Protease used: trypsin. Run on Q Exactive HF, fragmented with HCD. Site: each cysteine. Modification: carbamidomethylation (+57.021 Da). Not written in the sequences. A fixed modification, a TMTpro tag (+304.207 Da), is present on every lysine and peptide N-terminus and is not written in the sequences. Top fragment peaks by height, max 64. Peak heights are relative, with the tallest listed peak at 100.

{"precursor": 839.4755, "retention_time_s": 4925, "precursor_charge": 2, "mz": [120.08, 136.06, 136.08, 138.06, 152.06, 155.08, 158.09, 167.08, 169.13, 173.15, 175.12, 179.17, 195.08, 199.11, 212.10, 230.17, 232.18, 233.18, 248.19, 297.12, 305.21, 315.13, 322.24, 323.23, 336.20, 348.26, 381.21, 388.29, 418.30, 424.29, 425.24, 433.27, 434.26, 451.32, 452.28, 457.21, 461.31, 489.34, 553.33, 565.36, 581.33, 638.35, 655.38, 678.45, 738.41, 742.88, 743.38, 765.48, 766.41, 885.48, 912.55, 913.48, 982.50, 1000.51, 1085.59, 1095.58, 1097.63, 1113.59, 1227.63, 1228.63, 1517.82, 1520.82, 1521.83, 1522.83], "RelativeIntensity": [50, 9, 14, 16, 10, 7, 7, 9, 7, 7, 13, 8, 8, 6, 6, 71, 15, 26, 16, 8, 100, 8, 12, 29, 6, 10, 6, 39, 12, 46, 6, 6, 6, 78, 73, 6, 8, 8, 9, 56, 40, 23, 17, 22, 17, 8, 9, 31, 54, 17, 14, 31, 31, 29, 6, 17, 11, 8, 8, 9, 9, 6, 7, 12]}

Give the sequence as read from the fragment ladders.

The 2+ precursor ion, m/z 839.4755, has neutral mass 1676.936 Da.

For the y series, read from the C-terminus and start from water plus a proton (19.018):
y1 451.32: +432.30 = K(+304.21)
y2 565.36: +114.04 = N
y3 678.45: +113.09 = L/I
y4 765.48: +87.03 = S
y5 912.55: +147.07 = F
y7 1097.63: +185.08 = a mass that would fit A + N, or G + Q
Between the last y ion and the whole peptide (MH+): 580.31 = a mass that would fit E + F, after taking off the terminal +304.21

Reading the b ions from the N-terminus, with a proton (1.007) as the start:
b1 452.28: +451.27 = F with the terminal +304.21
b2 581.33: +129.05 = E
b3 638.35: +57.02 = G
b4 766.41: +128.06 = Q
b5 913.48: +147.07 = F
b6 1000.51: +87.03 = S
b7 1113.59: +113.08 = L/I
b8 1227.63: +114.04 = N
Subtract the last b ion from the whole peptide (MH+, less water): 432.30 = K(+304.21)

The matching sequence is FEGQFSINK, which has a calculated mass of 1676.938 Da. The ladders do not distinguish L from I.

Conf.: firm, 99%
Identified fragments:
120.08 → immonium F
297.12 → EGQ-H2O internal
305.21 → intact tag
315.13 → EGQ internal
424.29 → a1
451.32 → y1
452.28 → b1
553.33 → a2
565.36 → y2
581.33 → b2
638.35 → b3
678.45 → y3
738.41 → a4
765.48 → y4
766.41 → b4
885.48 → a5
912.55 → y5
913.48 → b5
982.50 → b6-H2O
1000.51 → b6
1085.59 → a7
1095.58 → b7-H2O
1097.63 → y7
1113.59 → b7
1227.63 → b8
1228.63 → b8+i